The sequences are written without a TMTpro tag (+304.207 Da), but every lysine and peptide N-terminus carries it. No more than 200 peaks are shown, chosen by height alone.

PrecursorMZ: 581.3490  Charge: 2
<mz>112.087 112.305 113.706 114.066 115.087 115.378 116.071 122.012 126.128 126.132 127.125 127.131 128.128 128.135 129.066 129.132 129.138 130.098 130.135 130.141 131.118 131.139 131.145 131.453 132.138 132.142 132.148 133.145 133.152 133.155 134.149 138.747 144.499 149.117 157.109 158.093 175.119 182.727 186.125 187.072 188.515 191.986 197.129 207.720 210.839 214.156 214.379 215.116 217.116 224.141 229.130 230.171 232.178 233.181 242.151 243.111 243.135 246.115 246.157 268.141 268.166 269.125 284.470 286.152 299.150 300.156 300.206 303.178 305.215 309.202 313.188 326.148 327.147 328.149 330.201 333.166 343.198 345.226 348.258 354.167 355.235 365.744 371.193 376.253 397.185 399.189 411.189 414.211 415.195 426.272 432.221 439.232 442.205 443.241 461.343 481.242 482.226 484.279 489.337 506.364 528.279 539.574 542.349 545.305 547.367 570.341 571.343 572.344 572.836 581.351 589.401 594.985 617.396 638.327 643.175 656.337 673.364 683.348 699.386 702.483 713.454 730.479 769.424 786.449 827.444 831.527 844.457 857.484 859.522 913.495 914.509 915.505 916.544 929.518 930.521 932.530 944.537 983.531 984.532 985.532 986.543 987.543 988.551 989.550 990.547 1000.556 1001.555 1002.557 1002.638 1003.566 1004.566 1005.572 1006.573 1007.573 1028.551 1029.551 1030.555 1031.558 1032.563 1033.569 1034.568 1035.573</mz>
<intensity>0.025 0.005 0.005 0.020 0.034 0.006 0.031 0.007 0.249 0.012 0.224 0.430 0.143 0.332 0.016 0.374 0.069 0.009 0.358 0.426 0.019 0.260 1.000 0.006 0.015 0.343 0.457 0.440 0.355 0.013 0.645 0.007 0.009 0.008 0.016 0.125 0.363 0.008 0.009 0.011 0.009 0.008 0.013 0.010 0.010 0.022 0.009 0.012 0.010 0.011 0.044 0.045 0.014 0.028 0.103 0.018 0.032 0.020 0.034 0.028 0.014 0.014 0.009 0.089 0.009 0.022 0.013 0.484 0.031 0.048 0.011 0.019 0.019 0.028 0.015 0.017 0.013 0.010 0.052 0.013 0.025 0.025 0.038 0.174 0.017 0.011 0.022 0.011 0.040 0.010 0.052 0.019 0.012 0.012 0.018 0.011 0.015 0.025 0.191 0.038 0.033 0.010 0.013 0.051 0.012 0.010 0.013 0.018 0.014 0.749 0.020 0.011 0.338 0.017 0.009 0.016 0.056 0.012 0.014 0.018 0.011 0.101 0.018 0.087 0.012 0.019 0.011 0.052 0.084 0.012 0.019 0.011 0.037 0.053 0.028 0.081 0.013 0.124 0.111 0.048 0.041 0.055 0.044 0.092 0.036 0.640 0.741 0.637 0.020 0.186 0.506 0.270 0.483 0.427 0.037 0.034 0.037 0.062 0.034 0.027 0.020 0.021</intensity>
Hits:
#1 ALQLEGAR, 0.99
Modifications: only the fixed ones
Elemental formula: C44[13C]7H89N13[15N]2O15
Monoisotopic mass: 1160.6838 Da
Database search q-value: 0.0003
Protein: Huntingtin-interacting protein 1-related protein (Hip1r, Q9JKY5)
Taxon: Mus musculus
Measured neutral mass: 1160.683 Da
Fragment matches: 131.145 is reporter ion, 581.351 is precursor++, 134.149 is reporter ion, 303.178 is y3, 132.148 is reporter ion, 133.145 is reporter ion, 127.131 is reporter ion, 130.141 is reporter ion, 129.132 is reporter ion, 175.119 is y1, 130.135 is reporter ion, 133.152 is reporter ion, 132.142 is reporter ion, 617.396 is b3, 128.135 is reporter ion, 131.139 is reporter ion, 126.128 is reporter ion, 127.125 is reporter ion, 489.337 is b2, 376.253 is b1, 128.128 is reporter ion, 158.093 is y1-NH3, 730.479 is b4, 286.152 is y3-NH3, 786.449 is y7, 859.522 is b5, 129.138 is reporter ion, 673.364 is y6, 348.258 is a1, 432.221 is y4, 545.305 is y5, 229.130 is y2-NH3, 415.195 is y4-NH3, 371.193 is QLE internal, 916.544 is b6, 246.157 is y2, 528.279 is y5-NH3, 305.215 is cleaved tag, 355.235 is LQL internal, 484.279 is LQLE internal, 112.087 is Imm-R-NH3, 300.156 is LEG internal, 589.401 is a3, 831.527 is a5, 572.344 is precursor-H2O++, 461.343 is a2, 769.424 is y7-NH3, 702.483 is a4, 157.109 is y1-H2O, 656.337 is y6-NH3, 132.138 is reporter ion, 572.836 is precursor-NH3++, 133.155 is reporter ion, 126.132 is reporter ion, 713.454 is b4-NH3, 414.211 is y4-H2O

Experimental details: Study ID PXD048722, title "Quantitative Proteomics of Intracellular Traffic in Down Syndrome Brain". The biological material was derived from Mus musculus. The sample: strain: Ts65Dn x B6C3F1 offspring; material: cerebral cortex synaptic fraction; extract: Triton-insoluble synaptic fraction. enzyme=trypsin. The mass spectrometer was Orbitrap Fusion.